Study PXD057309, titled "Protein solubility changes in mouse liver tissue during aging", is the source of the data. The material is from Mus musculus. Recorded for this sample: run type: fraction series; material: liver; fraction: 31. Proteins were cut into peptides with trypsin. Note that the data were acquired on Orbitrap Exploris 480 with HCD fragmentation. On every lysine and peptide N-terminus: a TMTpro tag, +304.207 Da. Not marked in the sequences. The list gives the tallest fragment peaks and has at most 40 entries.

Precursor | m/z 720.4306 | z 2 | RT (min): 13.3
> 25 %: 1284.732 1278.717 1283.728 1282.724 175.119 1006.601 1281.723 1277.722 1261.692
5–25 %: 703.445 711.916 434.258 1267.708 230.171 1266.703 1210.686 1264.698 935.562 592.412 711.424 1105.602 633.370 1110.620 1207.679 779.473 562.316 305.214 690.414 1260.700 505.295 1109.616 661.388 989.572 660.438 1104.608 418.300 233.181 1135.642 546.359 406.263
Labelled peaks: 175.119: y1, 779.473: y4, 935.562: y6, 1006.601: y7, 434.258: b1, 505.295: b2, 562.316: b3, 661.388: b4, 633.370: b7++, 989.572: y7-NH3, 406.263: a1, 711.424: prec-H2O++, 711.916: prec-NH3++, 305.214: cleaved tag
Peptide call: EAGVGKDR, 99%
Mods: only the fixed ones; Molecular formula: C49[13C]14H108N14[15N]4O19; Calculated monoisotopic mass: 1438.8389 Da; Share of listed intensity explained: 25%; Bonds covered: 5 of 7; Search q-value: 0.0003; Protein match: Transaldolase (Taldo1, Q93092); Species: Mus musculus; Stretches of unproven order: G5-D7